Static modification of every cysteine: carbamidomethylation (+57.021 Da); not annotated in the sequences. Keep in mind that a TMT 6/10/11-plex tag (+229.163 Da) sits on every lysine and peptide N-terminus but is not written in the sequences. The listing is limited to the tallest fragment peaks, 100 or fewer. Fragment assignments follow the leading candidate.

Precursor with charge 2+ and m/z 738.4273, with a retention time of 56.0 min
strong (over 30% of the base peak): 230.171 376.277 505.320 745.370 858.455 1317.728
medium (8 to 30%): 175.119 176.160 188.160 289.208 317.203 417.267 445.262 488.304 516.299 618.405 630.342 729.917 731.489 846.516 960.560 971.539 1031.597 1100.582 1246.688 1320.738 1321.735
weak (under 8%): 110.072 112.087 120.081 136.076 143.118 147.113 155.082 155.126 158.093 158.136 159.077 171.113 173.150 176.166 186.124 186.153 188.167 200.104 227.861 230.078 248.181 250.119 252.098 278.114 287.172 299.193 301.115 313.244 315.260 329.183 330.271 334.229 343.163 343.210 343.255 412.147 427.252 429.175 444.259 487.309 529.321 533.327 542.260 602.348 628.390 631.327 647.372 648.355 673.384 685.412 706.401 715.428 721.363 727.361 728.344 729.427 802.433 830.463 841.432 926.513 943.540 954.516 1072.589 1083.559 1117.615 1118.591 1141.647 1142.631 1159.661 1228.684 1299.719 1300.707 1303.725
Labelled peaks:
376.277 → y1 +K
505.320 → y2 +E
618.405 → y3 +I
731.489 → y4 +L
846.516 → y5 +D
960.560 → y6 +N
1031.597 → y7 +A
1159.661 → y8 +Q
317.203 → b1 +S
445.262 → b2 +Q
516.299 → b3 +A
630.342 → b4 +N
745.370 → b5 +D
858.455 → b6 +L
971.539 → b7 +I
1100.582 → b8 +E
487.309 → y2-H2O
943.540 → y6-NH3
1141.647 → y8-H2O
1142.631 → y8-NH3
427.252 → b2-H2O
727.361 → b5-H2O
728.344 → b5-NH3
841.432 → b6-NH3
954.516 → b7-NH3
1083.559 → b8-NH3
289.208 → a1
417.267 → a2
488.304 → a3
602.348 → a4
830.463 → a6
1072.589 → a8
729.427 → precursor-H2O²⁺
729.917 → precursor-NH3²⁺
200.104 → internal QA
230.078 → internal ND
301.115 → internal AND
343.163 → internal NDL
429.175 → internal QAND
230.171 → cleaved tag
First choice: SQANDLIEK (confident)
Mods: only the fixed ones
Calculated mass: 1474.8397 Da
Precursor error: +0.2 ppm
Intensity explained: 71%
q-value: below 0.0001
Protein match: Phosphatidylglycerophosphatase and protein-tyrosine phosphatase 1 (PTPMT1, Q86BN8)
Location: 48-56
Protein's organism: Drosophila melanogaster
Neutral mass: 1474.840 Da

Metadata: Taxonomy: Drosophila melanogaster. Enzyme used for proteolysis: trypsin. Precursor fragmentation: HCD.